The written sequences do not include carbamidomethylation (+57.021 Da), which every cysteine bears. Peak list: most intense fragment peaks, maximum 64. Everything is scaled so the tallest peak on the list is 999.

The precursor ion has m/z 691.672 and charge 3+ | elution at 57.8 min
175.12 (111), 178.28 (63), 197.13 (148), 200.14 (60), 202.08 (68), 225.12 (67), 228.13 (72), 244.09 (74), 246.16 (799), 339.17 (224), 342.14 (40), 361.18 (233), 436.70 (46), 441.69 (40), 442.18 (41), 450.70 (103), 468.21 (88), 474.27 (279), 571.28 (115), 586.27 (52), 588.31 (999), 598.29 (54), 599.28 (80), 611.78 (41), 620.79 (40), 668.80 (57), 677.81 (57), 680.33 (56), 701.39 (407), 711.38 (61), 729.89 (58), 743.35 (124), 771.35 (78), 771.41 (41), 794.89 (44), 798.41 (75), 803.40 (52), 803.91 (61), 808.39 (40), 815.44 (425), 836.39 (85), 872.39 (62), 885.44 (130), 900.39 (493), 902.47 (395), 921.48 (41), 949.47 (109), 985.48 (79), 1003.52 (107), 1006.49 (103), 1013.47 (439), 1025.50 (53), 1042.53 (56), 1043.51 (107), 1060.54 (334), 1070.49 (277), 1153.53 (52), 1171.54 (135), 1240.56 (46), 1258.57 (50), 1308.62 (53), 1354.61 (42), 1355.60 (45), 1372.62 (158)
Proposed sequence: [Gln->pyro-Glu]-QLNEM[Oxidation]RELGTSNLNLDAR, high, 99%
Mods: cyclisation to pyroglutamate on the N-terminus and oxidation on M5; Theoretical neutral mass: 2071.9957 Da; Explained intensity: 93%; From protein: DNA replication licensing factor MCM4 (MCM4, P30665); Protein's organism: Saccharomyces cerevisiae; Neutral mass: 2071.994 Da
Labelled peaks:
175.12 111 y1+
178.28 63 ?
197.13 148 a2+
200.14 60 int. LN-CO
202.08 68 int. SN
225.12 67 b2+
228.13 72 int. LN
244.09 74 int. NE
246.16 799 y2+
339.17 224 b3+
342.14 40 ?
361.18 233 y3+
436.70 46 ?
441.69 40 b7-H2O++
442.18 41 b7-NH3++
450.70 103 b7++
468.21 88 b4+
474.27 279 y4+
571.28 115 y5-NH3+
586.27 52 b10++
588.31 999 y5+
598.29 54 ?
599.28 80 ?
611.78 41 ?
620.79 40 b11-H2O++
668.80 57 ?
677.81 57 b12-H2O++
680.33 56 ?
701.39 407 y6+
711.38 61 ?
729.89 58 y13++
743.35 124 b13++
771.35 78 b6+
771.41 41 y14-CH4SO++
794.89 44 y14-NH3++
798.41 75 y7-NH3+
803.40 52 y14++
803.91 61 y14++ M+1
808.39 40 ?
815.44 425 y7+
836.39 85 b7-CH4SO+
872.39 62 a7+
885.44 130 y8-NH3+
900.39 493 b7+
902.47 395 y8+
921.48 41 ?
949.47 109 b8-CH4SO+
985.48 79 a8+
1003.52 107 y9+
1006.49 103 b9-CH4SO+
1013.47 439 b8+
1025.50 53 ?
1042.53 56 y10-H2O+
1043.51 107 y10-NH3+
1060.54 334 y10+
1070.49 277 b9+
1153.53 52 b10-H2O+
1171.54 135 b10+
1240.56 46 b11-H2O+
1258.57 50 b11+
1308.62 53 b12-CH4SO+
1354.61 42 b12-H2O+
1355.60 45 b12-NH3+
1372.62 158 b12+

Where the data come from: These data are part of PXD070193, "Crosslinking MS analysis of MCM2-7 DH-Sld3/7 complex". Species: Saccharomyces cerevisiae. Recorded for this sample: run type: fraction series; material: purified MCM2-7 double hexamer-Sld3/Sld7 protein complex; treatment: BS3 crosslinking; dose: 5 mM BS3; extract: tryptic peptides, size exclusion enriched crosslinked peptides; fraction: SEC fraction 9. Protease: trypsin. Run on Orbitrap Fusion Lumos.